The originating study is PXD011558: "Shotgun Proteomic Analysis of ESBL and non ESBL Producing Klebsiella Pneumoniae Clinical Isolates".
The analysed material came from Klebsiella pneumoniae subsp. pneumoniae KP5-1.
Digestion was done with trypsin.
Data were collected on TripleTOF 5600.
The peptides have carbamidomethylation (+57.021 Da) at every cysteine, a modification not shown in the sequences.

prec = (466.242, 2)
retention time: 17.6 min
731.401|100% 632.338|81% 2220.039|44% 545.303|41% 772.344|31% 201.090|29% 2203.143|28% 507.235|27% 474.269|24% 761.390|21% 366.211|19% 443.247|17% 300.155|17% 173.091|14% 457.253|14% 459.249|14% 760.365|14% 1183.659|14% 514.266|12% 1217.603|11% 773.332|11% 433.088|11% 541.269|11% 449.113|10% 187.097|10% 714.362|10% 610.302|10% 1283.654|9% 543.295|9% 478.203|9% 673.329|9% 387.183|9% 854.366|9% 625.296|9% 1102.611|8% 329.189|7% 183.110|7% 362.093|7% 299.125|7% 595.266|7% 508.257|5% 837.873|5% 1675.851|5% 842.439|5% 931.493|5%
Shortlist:
1. AEVSAALDR - 0.99
Calculated mass: 930.4771 Da
Matched intensity: 47%
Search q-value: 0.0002
From protein: dCTP deaminase (dcd, A6TBG5)
Location: 59-67
Organism: Klebsiella pneumoniae
Observed mass: 930.469 Da
Fragment matches:
173.091: a2
201.090: b2
300.155: b3
366.211: y7 2+
387.183: b4
457.253: parent-H2O 2+
474.269: y4
545.303: y5
632.338: y6
714.362: y7-NH3
731.401: y7
842.439: y8-H2O
931.493: parent